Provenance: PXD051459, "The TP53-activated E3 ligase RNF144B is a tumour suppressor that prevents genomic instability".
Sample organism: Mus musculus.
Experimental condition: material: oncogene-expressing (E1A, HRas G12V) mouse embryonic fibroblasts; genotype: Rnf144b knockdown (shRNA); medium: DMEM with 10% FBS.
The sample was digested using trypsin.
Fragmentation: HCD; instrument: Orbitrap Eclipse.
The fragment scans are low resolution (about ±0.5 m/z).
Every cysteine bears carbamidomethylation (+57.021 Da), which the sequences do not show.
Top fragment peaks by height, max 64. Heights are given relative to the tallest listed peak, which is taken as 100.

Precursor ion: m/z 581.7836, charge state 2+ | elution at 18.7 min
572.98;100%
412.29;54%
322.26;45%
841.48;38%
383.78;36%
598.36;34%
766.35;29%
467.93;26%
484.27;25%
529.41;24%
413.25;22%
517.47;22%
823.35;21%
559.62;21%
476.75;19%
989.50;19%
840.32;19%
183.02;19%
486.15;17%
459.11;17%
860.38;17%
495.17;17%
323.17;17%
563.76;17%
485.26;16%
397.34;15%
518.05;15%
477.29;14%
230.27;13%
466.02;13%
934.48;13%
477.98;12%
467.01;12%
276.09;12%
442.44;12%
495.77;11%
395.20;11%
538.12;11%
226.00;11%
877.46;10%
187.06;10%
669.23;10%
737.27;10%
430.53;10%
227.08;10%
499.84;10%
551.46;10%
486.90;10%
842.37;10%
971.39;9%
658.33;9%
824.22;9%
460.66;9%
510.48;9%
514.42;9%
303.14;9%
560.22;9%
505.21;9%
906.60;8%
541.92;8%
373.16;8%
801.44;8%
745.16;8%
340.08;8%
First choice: [-17.0265]-QVEGPANAHTR - very high
Formula: C48H75N17O17 | Calculated monoisotopic mass: 1161.5527 Da | Error: -0.0 ppm | Intensity explained: 42% | Backbone bonds with an ion: 8 of 10 | Precursor neutral mass: 1161.553 Da
Annotated peaks:
* 276.09 = y2
* 413.25 = y3
* 484.27 = y4
* 598.36 = y5
* 669.23 = y6
* 766.35 = y7
* 383.78 = y7^2+
* 823.35 = y8
* 412.29 = y8^2+
* 476.75 = y9^2+
* 340.08 = b3
* 395.20 = y3-H2O
* 934.48 = y9-H2O
* 322.26 = b3-H2O
* 971.39 = b10-NH3
* 572.98 = prec-H2O^2+
* 824.22 = y8 isotope